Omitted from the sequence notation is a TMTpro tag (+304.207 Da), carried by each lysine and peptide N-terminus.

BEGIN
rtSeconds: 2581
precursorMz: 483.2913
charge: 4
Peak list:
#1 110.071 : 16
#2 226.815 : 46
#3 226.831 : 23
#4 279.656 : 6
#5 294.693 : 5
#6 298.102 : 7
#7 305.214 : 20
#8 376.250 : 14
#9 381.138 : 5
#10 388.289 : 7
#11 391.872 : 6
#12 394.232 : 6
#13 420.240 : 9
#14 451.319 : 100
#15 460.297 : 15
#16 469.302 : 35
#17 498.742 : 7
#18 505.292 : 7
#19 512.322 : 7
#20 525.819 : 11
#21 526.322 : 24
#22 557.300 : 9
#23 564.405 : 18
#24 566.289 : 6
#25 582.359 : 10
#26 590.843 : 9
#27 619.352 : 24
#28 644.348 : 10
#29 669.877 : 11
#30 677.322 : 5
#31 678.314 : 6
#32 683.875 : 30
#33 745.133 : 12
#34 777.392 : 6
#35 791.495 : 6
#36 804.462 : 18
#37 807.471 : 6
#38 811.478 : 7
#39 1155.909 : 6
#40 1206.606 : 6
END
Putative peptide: AEKNEGEIK (prob. 99%)
Formula: C66[13C]21H147N15[15N]6O26
Cleavages seen: 8 of 8
Labelled peaks:
451.32	y1
564.41	y2
376.25	b1
505.29	b2
469.30	b3++
526.32	b4++
590.84	b5++
619.35	b6++
683.88	b7++
460.30	b3-H2O++
305.21	tag ion

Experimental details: Species: Bdellovibrio bacteriovorus HD100. Sample conditions: strain: HD100 and K-12 MG1655; material: cell pellet; genotype: wild type; medium: Ca/HEPES buffer. The digestion used trypsin. Spectrometer: Orbitrap Fusion Lumos.